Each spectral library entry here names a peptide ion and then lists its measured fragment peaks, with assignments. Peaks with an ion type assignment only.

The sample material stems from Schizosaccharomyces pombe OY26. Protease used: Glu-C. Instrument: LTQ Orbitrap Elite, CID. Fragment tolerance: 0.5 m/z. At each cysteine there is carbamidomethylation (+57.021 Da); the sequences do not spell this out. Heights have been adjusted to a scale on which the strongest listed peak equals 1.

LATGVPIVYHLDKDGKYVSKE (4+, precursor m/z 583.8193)
185.2 (0.03) [b2]
406.0 (0.21) [y7²⁺]
424.3 (0.08) [b5-H2O]
527.7 (0.11) [b15³⁺ or y9²⁺]
625.4 (0.28) [y5]
631.3 (1.00) [y16³⁺ or b12-H2O²⁺]
640.4 (0.03) [b12²⁺]
641.7 (0.14) [y11²⁺]
683.4 (0.17) [y18³⁺]
709.9 (0.05) [y12²⁺]
717.0 (0.85) [y19³⁺]
753.3 (0.09) [y6]
781.6 (0.22) [b15-H2O²⁺]
946.5 (0.37) [y16²⁺]
Reliability: confident